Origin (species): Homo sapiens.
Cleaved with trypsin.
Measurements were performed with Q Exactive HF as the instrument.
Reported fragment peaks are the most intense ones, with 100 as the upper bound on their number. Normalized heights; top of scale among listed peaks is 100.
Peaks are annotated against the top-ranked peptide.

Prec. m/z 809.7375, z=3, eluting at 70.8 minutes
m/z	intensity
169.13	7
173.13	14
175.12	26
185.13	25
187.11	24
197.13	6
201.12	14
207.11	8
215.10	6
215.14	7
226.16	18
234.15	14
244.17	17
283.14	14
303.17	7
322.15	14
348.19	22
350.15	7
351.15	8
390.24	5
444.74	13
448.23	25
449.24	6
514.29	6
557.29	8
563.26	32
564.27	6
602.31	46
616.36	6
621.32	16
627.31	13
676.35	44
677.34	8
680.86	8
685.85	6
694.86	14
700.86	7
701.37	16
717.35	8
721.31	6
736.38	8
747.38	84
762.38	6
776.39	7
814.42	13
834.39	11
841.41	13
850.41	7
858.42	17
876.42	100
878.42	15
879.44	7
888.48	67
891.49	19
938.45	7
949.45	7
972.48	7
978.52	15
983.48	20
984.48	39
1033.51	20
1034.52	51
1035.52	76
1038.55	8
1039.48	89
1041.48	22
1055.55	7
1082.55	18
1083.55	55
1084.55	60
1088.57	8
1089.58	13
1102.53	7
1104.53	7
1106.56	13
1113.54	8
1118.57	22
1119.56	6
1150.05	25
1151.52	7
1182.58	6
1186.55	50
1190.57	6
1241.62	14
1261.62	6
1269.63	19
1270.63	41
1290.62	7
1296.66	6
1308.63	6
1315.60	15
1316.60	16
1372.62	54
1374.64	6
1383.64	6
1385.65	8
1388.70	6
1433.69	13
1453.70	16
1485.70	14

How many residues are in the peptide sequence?
It has 20 residues.

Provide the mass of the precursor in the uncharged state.
2426.191 Da, which is the difference m/z − 1.00728 multiplied by 3.

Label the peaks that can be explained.
y1 +R = 175.12 | y3 +C[Carbamidomethyl]L = 448.23 | y4 +D = 563.26 | y5 +L = 676.35 | y6 +A = 747.38 | y7 +E = 876.42 | y8 +Y = 1039.48 | y9 +F = 1186.55 | y10 +E = 1315.60 | y11 +G = 1372.62 | y12 +L = 1485.70 | y19^2+ = 1150.05 | b2 +KP = 226.16 | b5 +ETT = 557.29 | b7 +KE = 814.42 | b11 = 1241.62 | b11^2+ = 621.32 | b12 +F = 1388.70 | b12^2+ = 694.86 | b13^2+ +Y = 776.39 | y7-H2O = 858.42 | b9-NH3 = 1038.55 | b12-H2O^2+ = 685.85 | y10 iso1 = 1316.60

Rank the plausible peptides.
KPETTKEQLGEFYEALDC[Carbamidomethyl]LR [99%]